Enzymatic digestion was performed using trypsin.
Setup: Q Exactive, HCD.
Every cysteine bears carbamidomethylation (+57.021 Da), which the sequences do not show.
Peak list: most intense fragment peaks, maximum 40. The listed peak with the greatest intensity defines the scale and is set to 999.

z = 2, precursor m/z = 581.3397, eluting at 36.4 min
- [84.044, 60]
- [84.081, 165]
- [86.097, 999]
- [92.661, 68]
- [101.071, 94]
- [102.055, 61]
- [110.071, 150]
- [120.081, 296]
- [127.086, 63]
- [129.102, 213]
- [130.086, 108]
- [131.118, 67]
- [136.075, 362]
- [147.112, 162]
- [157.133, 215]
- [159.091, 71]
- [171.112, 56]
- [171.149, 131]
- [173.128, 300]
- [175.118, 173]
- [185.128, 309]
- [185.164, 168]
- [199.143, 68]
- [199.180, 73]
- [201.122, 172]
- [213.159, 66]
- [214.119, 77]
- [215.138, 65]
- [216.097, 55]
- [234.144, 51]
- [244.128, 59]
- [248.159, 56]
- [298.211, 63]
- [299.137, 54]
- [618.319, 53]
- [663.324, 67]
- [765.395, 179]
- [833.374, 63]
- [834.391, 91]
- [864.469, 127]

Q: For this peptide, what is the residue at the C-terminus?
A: Residue: lysine (K).

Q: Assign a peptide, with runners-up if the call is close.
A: IAIVSTTVETK
Conf.: high
Other possibilities: none close

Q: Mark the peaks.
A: 84.044 -> imm(E-H2O); 84.081 -> imm(K-NH3); 86.097 -> imm(L/I); 102.055 -> imm(E); 129.102 -> y1-H2O; 130.086 -> y1-NH3; 147.112 -> y1; 157.133 -> a2; 185.128 -> b2; 248.159 -> y2; 298.211 -> b3; 765.395 -> y7; 864.469 -> y8

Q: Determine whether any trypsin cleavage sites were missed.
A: No missed sites.